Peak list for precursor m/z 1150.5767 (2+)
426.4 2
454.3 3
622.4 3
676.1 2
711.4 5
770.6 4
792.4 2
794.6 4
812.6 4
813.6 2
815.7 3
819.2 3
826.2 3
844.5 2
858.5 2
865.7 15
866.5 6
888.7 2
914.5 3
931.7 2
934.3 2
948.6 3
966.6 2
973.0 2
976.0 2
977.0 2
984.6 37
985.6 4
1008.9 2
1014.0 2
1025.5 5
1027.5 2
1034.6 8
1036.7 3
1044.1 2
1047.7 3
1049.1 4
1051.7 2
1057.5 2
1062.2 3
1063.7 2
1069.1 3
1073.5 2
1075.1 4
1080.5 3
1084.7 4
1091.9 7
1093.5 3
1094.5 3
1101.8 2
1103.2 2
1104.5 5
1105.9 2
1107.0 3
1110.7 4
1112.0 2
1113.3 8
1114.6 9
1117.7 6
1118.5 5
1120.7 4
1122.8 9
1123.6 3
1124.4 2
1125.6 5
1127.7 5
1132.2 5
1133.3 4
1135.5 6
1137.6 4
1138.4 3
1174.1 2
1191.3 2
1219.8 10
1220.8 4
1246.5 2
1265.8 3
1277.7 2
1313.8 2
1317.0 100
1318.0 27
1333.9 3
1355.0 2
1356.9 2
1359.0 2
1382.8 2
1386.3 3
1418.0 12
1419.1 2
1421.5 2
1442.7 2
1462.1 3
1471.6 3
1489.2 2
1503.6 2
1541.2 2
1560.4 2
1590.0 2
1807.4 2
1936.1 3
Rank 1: (+42.01)-ATPAAADATATPPPPLPDEAQQK
Posterior probability: 99%
PTMs: acetylation on the N-terminus
Calculated mass: 2299.1332 Da
Precursor mass error: +2.5 ppm
Explained intensity: 51%
Bond coverage: 8 of 22
Residues whose order the peaks leave open: A1-A5, A6-A8, P14-L16, P17-K23
Peak labels: 454.3 b5, 622.4 b7-H2O, 711.4 b8, 794.6 b9-H2O, 812.6 b9, 813.6 b9 13C, 815.7 y7, 865.7 b10-H2O, 866.5 b10-H2O 13C, 966.6 b11-H2O, 984.6 b11, 985.6 b11 13C, 1063.7 b12-H2O, 1122.8 y10, 1123.6 y10 13C, 1219.8 y11, 1220.8 y11 13C, 1317.0 y12, 1318.0 y12 13C, 1418.0 y13, 1419.1 y13 13C

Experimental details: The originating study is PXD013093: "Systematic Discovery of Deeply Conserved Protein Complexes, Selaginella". organism=Selaginella moellendorffii. Sample conditions: run type: fraction series; material: green tissue; extract: native protein extract, size exclusion chromatography; fraction: SEC fraction 12. Proteins were digested with trypsin. Recorded on Orbitrap Fusion Lumos. Low-resolution MS/MS; allow 0.5 m/z on fragment masses.